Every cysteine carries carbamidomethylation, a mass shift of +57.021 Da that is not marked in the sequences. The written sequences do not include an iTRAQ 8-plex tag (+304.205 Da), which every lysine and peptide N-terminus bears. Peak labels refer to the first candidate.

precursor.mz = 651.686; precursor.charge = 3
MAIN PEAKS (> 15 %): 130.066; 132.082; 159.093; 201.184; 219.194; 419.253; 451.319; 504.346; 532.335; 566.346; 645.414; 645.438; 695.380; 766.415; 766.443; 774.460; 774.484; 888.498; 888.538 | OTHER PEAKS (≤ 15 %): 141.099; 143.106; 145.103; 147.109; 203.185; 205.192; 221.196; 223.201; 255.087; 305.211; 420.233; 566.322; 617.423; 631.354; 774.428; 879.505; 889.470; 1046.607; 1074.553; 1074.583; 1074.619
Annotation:
ion	m/z
y1	451.319
y2	566.346
y3	695.380
y4	766.415
y5	879.505
b1	419.253
b2	532.335
b3	645.414
b4	774.460
b5	888.498
b6	1074.583
a2	504.346
a3	617.423
imm(W)	159.093
cleaved tag	305.211
Sequence: NLLENWLAEDK (confidence 0.99)
Mods: only the fixed ones
Elemental formula: C74[13C]14H141N21[15N]2O26
Backbone bonds with an ion: 10 of 10
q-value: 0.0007
Observed mass: 1952.036 Da

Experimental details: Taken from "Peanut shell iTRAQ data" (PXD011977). Sample from Arachis hypogaea. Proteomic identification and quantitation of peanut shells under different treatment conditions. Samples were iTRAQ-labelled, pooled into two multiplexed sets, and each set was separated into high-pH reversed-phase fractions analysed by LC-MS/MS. Recorded for this sample: run type: fraction series; material: shell; extract: high-pH reversed-phase peptide fraction; itraq channels: mixed treatment conditions. Enzyme: trypsin. Data acquired on TripleTOF 5600.